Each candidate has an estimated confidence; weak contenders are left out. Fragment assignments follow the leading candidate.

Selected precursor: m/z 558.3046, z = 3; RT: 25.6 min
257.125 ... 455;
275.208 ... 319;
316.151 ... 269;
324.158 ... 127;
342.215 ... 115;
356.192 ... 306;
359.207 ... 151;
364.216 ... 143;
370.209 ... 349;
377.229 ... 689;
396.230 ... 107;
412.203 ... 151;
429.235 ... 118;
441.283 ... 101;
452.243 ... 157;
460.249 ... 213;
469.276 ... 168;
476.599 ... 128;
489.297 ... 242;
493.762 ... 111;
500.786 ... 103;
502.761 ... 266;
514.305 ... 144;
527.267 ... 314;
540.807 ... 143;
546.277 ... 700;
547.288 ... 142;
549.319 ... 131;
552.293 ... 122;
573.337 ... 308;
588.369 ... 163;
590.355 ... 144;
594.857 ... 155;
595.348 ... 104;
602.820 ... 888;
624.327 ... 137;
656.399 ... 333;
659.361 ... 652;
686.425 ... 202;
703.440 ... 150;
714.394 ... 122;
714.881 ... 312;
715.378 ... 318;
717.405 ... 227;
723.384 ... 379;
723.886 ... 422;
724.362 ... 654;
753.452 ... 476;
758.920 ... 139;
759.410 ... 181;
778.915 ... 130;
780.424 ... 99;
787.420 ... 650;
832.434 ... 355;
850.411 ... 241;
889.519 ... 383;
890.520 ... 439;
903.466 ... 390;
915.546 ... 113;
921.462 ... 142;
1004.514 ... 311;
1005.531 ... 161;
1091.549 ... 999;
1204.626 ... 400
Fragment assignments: {"489.30": "y3 +WKR", "588.37": "y4 +V", "717.41": "y5 +E", "359.21": "y5^2", "832.43": "y6 +D", "903.47": "y7 +A", "452.24": "y7^2", "1004.51": "y8 +T", "502.76": "y8^2", "1091.55": "y9 +S", "546.28": "y9^2", "1204.63": "y10 +I", "602.82": "y10^2", "659.36": "y11^2 +I", "723.38": "y12^2 +Q", "787.42": "y14^2 +GA", "356.19": "b4", "469.28": "b5 +I", "493.76": "y8-18^2", "714.39": "y12-18^2", "714.88": "y12-17^2", "778.92": "y14-17^2", "441.28": "a5", "257.13": "internal-GAQ", "370.21": "internal-GAQI", "715.38": "y12-17^2 M+1", "723.89": "y12^2 M+1"}
Peptide: VGAQIISTADEVWKR - 99%
Modified residues: none
Chemical formula: C74H121N21O23
Calculated monoisotopic mass: 1671.8944 Da
Precursor mass error: -1.5 ppm
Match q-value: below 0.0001
Protein's organism: Myxococcus xanthus
Neutral mass: 1671.892 Da
Order not shown by the fragments: G2-A3, W13-R15
Probably mixed in: LSDLLLTPSR, 2+, precursor 557.83. Ions: b3 316.15, b4 429.24, y4 460.25, y5 573.34

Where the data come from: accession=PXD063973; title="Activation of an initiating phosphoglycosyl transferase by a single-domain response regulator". Material from Myxococcus xanthus DK 1622 was analysed. Experimental condition: strain: DK1622 background; material: cells. The digesting enzyme was trypsin. MS instrument: Orbitrap Exploris 480 | fragmentation: HCD.